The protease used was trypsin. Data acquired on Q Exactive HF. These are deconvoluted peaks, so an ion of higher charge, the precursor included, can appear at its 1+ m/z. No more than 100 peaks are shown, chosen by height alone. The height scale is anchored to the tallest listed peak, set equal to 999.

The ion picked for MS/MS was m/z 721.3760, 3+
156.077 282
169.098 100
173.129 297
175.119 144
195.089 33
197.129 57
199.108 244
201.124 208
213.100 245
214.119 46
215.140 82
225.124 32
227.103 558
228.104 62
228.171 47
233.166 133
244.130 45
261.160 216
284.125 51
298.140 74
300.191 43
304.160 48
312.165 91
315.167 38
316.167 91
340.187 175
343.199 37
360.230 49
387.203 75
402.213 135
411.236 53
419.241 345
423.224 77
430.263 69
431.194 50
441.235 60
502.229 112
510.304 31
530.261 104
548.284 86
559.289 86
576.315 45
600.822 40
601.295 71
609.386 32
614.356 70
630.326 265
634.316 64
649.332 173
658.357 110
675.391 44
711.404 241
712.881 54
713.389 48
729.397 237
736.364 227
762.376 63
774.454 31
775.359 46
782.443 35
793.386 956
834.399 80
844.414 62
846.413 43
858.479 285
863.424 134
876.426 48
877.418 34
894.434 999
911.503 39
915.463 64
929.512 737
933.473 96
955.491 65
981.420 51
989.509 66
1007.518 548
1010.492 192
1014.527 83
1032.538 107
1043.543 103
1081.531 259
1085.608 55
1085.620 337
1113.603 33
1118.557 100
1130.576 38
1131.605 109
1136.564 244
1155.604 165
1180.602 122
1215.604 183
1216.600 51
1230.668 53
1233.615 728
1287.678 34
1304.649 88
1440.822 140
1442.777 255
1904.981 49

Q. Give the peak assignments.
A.
169.098	int(PA)
173.129	a(2)
175.119	y(1)
197.129	int(LT-18)
199.108	int(PE-28)
201.124	b(2)
215.140	int(LT)
227.103	int(PE)
228.104	int(PE) M+1
228.171	int(VK)
244.130	int(KD)
284.125	int(DPA)
298.140	int(APE)
300.191	b(3)
316.167	y(5)-18(2+)
340.187	int(PEL)
343.199	int(VKD)
387.203	int(PAFA)
402.213	y(3)-17
419.241	y(3)
431.194	int(DPAF)
441.235	int(PELT)
548.284	y(4)
649.332	y(5)
711.404	b(7)
736.364	y(6)
793.386	y(7)
858.479	b(8)
876.426	y(8)-18
894.434	y(8)
911.503	b(9)-18
929.512	b(9)
989.509	y(9)-18
1007.518	y(9)
1118.557	y(10)-18
1136.564	y(10)
1155.604	b(11)
1215.604	y(11)-18
1216.600	y(11)-18 M+1
1233.615	y(11)
1304.649	y(12)

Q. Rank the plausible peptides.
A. TVVKDPAFAPELTGSTEPFR
Match confidence: almost certain, 99%